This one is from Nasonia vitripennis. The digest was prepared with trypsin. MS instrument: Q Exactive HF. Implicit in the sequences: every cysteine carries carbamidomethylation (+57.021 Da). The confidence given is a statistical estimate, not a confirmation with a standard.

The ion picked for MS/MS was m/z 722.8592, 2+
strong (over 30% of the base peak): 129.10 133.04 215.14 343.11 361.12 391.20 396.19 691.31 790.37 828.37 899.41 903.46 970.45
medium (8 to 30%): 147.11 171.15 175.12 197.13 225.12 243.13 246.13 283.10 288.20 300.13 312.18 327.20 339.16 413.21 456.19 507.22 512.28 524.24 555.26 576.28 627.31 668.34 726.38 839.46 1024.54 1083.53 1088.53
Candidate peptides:
* ELNGQIVDGQPM(+15.99)K: 0.99
Formula: C60H101N17O22S
Calculated mass: 1443.7028 Da
Explained intensity: 54%
Order not fixed by the main ion series: E1-L2, N3-Q5, G9-Q10, P11-M12
Explained peaks: y1 (147.11) | y3 (391.20) | y5 (576.28) | y6 (691.31) | y7 (790.37) | y8 (903.46) | b2 (243.13) | y1-H2O (129.10) | y3-CH4SO (327.20) | y5-CH4SO (512.28) | y6-CH4SO (627.31) | y7-CH4SO (726.38) | y8-CH4SO (839.46) | y10-CH4SO (1024.54) | b2-H2O (225.12) | b3-H2O (339.16) | b4-H2O (396.19) | b5-H2O (524.24) | a2 (215.14) | NGQ internal (300.13) | LNGQ internal (413.21)
Likely also present: EACLAACLNEHR, 2+, precursor 722.33. Ions: y1 (175.12) | y2 (312.18) | b3 (361.12) | y4 (555.26) | y5 (668.34) | y6 (828.37) | y7 (899.41) | y8 (970.45) | y9 (1083.53)